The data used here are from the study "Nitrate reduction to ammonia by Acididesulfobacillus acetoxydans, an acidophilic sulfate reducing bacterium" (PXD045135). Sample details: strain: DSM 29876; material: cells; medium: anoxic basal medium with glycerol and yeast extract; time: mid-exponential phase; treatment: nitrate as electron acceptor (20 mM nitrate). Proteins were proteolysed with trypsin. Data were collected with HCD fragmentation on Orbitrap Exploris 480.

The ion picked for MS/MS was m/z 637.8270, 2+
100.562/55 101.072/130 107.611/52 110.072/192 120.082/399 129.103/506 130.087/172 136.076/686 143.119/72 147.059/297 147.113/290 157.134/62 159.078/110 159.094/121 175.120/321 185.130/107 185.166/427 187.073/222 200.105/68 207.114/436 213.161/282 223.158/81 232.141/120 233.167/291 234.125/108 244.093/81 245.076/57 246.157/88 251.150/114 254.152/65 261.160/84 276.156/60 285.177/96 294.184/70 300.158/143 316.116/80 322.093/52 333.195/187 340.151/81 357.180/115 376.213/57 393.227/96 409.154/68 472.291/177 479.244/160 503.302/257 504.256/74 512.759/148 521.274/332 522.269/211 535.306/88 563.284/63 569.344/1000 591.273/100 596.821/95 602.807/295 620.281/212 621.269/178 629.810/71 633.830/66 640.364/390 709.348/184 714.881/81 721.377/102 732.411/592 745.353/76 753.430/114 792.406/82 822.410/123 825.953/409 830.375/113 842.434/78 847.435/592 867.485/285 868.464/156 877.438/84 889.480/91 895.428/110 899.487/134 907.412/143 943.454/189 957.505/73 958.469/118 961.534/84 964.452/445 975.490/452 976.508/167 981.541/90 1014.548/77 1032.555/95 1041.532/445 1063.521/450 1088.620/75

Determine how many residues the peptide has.
11 residues.

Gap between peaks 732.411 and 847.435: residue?
Here the gap is 115.024, a match for aspartate (D) with its residue mass of 115.027.

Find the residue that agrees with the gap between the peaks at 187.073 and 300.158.
The interval measures 113.085 and matches leucine or isoleucine (L/I), residue mass 113.084.

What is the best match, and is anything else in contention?
DALQDYPPSIR
ID confidence: confident
Other possibilities: n/a

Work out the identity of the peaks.
101.072 immonium Q, 136.076 immonium Y, 159.078 a2, 175.120 y1, 187.073 b2, 285.177 y5++, 300.158 b3, 357.180 LQD internal, 472.291 y4, 479.244 y8-H2O++, 569.344 y5, 732.411 y6, 847.435 y7, 958.469 y8-NH3, 975.490 y8

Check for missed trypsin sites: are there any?
No site was missed.

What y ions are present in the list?
y1, y4, y5, y6, y7 and y8.

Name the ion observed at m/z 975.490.
The signal at m/z 975.490 is annotated y8: the last 8 residues (QDYPPSIR), charge 1+.

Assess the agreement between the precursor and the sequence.
That is an error of +7.2 ppm, since the calculated m/z is 637.8224.